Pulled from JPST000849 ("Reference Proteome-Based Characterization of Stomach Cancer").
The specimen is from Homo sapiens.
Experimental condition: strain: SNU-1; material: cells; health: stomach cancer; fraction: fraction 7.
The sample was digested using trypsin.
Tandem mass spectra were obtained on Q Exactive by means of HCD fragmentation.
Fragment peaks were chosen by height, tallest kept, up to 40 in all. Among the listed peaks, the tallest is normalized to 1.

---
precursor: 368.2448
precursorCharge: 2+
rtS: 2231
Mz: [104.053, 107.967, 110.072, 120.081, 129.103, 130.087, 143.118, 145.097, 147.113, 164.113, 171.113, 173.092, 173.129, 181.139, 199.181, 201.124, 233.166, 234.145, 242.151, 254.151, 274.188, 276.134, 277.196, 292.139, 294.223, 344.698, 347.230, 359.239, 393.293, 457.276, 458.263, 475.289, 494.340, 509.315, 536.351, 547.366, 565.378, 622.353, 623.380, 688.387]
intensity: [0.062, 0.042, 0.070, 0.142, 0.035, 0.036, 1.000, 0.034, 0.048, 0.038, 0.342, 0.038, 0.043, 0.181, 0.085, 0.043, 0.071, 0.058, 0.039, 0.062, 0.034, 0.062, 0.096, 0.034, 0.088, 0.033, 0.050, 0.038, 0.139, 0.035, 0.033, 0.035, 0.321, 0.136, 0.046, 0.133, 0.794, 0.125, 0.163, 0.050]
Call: GLATVIR[Label:13C(6)] (confidence 99%)
Formula: C26[13C]6H60N10O9 | Calculated monoisotopic mass: 734.4746 Da | Intensity explained: 69% | Bonds covered: 5 of 6 | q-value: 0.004 | Neutral mass: 734.475 Da | Residues the ladder does not order: G1-L2
Annotation:
  181.14 y1
  294.22 y2
  393.29 y3
  494.34 y4
  565.38 y5
  171.11 b2
  242.15 b3
  164.11 y1-NH3
  277.20 y2-NH3
  547.37 y5-H2O
  274.19 y5-H2O++
  143.12 a2
  359.24 precursor-H2O++
  145.10 int(AT-CO)
  173.09 int(AT)
  173.13 int(TV-CO)
  201.12 int(TV)